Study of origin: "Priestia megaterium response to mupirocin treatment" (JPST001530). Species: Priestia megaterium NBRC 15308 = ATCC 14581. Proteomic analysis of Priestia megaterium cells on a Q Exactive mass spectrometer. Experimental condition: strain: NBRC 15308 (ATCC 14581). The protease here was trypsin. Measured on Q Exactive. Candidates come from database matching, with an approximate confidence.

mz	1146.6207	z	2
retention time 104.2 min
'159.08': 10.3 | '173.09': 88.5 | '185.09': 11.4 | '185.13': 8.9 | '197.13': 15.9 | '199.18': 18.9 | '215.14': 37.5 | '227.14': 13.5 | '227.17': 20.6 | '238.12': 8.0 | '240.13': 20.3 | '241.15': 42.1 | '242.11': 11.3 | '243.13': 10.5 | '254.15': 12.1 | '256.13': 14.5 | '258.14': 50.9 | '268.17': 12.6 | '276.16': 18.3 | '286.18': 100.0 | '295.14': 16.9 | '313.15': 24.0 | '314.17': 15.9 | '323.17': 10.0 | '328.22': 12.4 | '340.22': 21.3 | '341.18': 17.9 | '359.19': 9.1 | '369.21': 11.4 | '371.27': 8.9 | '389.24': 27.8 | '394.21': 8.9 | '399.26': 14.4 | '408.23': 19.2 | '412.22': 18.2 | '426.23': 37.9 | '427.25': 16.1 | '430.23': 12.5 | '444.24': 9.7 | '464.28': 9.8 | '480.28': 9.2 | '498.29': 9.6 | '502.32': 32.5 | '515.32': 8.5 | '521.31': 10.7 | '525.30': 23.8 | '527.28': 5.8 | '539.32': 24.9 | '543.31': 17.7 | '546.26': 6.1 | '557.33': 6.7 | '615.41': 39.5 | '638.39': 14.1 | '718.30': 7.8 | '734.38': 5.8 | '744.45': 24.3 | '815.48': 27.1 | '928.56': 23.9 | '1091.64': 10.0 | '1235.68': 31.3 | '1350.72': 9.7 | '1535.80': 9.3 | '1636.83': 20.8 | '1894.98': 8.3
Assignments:
286.18  b3
173.09  b2
258.14  y2-H2O
615.41  y5
215.14  int(IT)
502.32  y4
1235.68  y11
389.24  y3
815.48  y7
539.32  b6-H2O
744.45  y6
928.56  y8
1636.83  y15
227.17  int(LI)
199.18  int(LI-CO)
276.16  y2
427.25  int(LAEL)
197.13  int(IT-H2O)
314.17  int(LAE)
399.26  b4
638.39  b7-H2O
268.17  b3-H2O
328.22  int(LIT)
243.13  int(EL)
159.08  int(TG)
1091.64  y9
1350.72  y12
1535.80  y14
359.19  int(TGVT)
185.13  int(AL)
557.33  b6
Top candidate: TALITGVTGQDGSYLAELLLEK (very strong)
PTMs: none; Elemental formula: C102H170N24O35; Theoretical neutral mass: 2291.2260 Da; Backbone bonds with an ion: 16 of 21; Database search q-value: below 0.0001; Observed mass: 2291.227 Da; Order not shown by the fragments: T1-A2, T5-G6, G9-Q10, G12-S13, E21-K22